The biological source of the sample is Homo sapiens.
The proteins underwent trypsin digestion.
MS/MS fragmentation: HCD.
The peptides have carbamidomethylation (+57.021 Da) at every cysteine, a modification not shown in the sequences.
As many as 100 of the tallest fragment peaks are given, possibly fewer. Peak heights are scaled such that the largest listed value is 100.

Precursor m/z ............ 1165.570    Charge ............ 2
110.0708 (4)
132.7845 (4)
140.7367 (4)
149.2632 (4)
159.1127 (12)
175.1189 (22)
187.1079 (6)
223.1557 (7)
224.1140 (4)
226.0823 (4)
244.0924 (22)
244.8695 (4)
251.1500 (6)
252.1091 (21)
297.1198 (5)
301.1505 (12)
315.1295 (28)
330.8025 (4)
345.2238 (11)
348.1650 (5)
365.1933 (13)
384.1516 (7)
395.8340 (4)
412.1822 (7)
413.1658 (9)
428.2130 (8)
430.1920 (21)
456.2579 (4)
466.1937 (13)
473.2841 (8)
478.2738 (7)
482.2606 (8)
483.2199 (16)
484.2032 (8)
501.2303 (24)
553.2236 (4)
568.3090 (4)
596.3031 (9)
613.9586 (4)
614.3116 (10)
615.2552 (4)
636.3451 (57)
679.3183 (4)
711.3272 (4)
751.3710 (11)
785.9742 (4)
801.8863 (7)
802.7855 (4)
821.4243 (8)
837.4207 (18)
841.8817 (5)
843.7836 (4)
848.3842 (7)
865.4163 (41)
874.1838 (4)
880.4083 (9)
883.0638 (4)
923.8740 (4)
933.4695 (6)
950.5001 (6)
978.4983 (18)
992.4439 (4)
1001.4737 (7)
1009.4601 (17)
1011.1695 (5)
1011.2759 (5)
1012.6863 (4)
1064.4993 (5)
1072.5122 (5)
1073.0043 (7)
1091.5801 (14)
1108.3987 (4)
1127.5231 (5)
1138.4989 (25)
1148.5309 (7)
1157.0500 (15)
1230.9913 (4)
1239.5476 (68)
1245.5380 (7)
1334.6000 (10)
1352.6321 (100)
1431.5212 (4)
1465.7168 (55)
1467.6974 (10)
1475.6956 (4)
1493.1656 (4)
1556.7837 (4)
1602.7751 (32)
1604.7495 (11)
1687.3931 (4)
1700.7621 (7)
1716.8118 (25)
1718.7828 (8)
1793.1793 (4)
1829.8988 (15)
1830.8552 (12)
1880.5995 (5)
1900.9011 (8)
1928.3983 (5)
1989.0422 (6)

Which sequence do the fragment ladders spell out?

The precursor at m/z 1165.570 with charge 2+ has a neutral mass of 2329.125 Da.

With water plus a proton (19.018) as the starting point, the y ladder from the C-terminus reads:
y1 175.1189: +156.1011 = R
y3 345.2238: +170.1049 = a gap that fits A + V, or G + L/I (order open)
y4 473.2841: +128.0603 = Q
y5 636.3451: +163.0610 = Y
y6 751.3710: +115.0259 = D
y7 880.4083: +129.0373 = E
y8 1009.4601: +129.0518 = E
y9 1138.4989: +129.0388 = E
y10 1239.5476: +101.0487 = T
y11 1352.6321: +113.0845 = L/I
y12 1465.7168: +113.0847 = L/I
y13 1602.7751: +137.0583 = H
y14 1716.8118: +114.0367 = N
y15 1829.8988: +113.0870 = L/I
From the last y ion to the intact peptide (MH+): 500.23 = a stretch that the mass alone does not identify

b fragments, read from the N-terminus, starting with one proton (1.007):
b2 187.1079: +186.1006 = a gap that fits S + V (order open)
b3 301.1505: +114.0426 = N
b4 430.1920: +129.0415 = E
b5 501.2303: +71.0383 = A
b6 614.3116: +113.0813 = L/I
b8 865.4163: +251.1047 = a gap that fits H + N (order open)
b9 978.4983: +113.0820 = L/I
b10 1091.5801: +113.0818 = L/I

Sequence with mass gaps: <gap 186.1006>NEALNHLLTEEEDYQ<gap 170.1049>R. Each L may be isoleucine.

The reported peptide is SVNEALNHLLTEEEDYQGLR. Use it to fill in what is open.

Gap 186.1006 -> SV (186.100)
Gap 170.1049 -> GL (170.106)
Calculated mass 2329.119 Da; observed 2329.125 Da.

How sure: very strong, 99%
Ions assigned: 175.1189 -> y1 | 345.2238 -> y3 | 473.2841 -> y4 | 636.3451 -> y5 | 751.3710 -> y6 | 880.4083 -> y7 | 1009.4601 -> y8 | 1138.4989 -> y9 | 1239.5476 -> y10 | 1352.6321 -> y11 | 1465.7168 -> y12 | 1602.7751 -> y13 | 801.8863 -> y13^2+ | 1716.8118 -> y14 | 1829.8988 -> y15 | 1072.5122 -> y18^2+ | 187.1079 -> b2 | 301.1505 -> b3 | 430.1920 -> b4 | 501.2303 -> b5 | 614.3116 -> b6 | 865.4163 -> b8 | 978.4983 -> b9 | 1091.5801 -> b10 | 456.2579 -> y4-NH3 | 412.1822 -> b4-H2O | 413.1658 -> b4-NH3 | 483.2199 -> b5-H2O | 484.2032 -> b5-NH3 | 596.3031 -> b6-H2O | 711.3272 -> b7-NH3 | 848.3842 -> b8-NH3 | 159.1127 -> a2 | 837.4207 -> a8 | 950.5001 -> a9 | 1157.0500 -> precursor-NH3^2+ | 223.1557 -> internal HL-CO | 224.1140 -> internal NH-CO | 226.0823 -> internal NE-H2O | 244.0924 -> internal NE | 251.1500 -> internal HL | 252.1091 -> internal NH | 297.1198 -> internal NEA-H2O | 315.1295 -> internal NEA | 365.1933 -> internal LNH | 428.2130 -> internal NEAL | 478.2738 -> internal LNHL | 110.0708 -> imm(H)